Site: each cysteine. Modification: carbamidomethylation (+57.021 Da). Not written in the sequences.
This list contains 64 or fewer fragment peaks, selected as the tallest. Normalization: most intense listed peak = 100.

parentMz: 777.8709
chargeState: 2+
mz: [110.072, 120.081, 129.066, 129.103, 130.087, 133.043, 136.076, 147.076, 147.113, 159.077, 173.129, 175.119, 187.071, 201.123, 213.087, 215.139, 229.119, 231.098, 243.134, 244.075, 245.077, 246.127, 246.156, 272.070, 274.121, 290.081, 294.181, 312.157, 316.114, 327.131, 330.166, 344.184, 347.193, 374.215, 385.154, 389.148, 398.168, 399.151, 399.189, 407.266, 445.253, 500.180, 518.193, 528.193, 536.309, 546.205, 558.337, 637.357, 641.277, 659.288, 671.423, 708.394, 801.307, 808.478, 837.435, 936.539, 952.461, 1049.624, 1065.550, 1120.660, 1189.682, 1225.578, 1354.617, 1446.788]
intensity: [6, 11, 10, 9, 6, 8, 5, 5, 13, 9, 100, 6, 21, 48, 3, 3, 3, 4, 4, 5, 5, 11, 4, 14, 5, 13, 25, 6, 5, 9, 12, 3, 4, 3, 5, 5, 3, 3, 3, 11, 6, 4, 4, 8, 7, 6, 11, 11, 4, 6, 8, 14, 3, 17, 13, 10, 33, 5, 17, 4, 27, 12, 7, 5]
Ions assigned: y(1) at 147.113; y(2) at 294.181; y(3) at 407.266; y(4) at 536.309; y(5) at 637.357; y(6) at 708.394; y(7) at 837.435; y(8) at 952.461; y(9) at 1065.550; y(10) at 1225.578; y(11) at 1354.617; b(2) at 201.123; b(3) at 330.166; y(1)-H2O at 129.103; y(1)-NH3 at 130.087; b(3)-H2O at 312.157; a(2) at 173.129; int(TE-H2O) at 213.087; int(LE-CO) at 215.139; int(LD) at 229.119; int(TE) at 231.098; int(LE) at 243.134; int(DE) at 245.077; int(CL-CO) at 246.127; int(EC-H2O) at 272.070; int(CL) at 274.121; int(EC) at 290.081; int(DEA) at 316.114; int(TEI) at 344.184; int(CLD) at 389.148; int(ECLD) at 518.193; F immonium at 120.081; C(cam) immonium at 133.043
First choice: SLECLDEATEIFK
How sure: 99%
PTMs: only the fixed ones
Chemical formula: C67H107N15O25S
Theoretical neutral mass: 1553.7283 Da
Precursor error: -0.7 ppm
Intensity explained: 66%
Bond coverage: 11 of 12
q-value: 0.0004
Order not shown by the fragments: S1-L2

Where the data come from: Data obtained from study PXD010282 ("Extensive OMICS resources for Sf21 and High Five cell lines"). Species listed for the study: Spodoptera frugiperda and Trichoplusia ni. Recorded for this sample: strain: Sf21; material: cells; extract: tryptic peptides, high pH reversed-phase prefractionated; method: MaxQuant Andromeda peak list, HCD FTMS. The proteins underwent trypsin digestion. Fragments with a clear isotope pattern were recalculated as singly charged ions.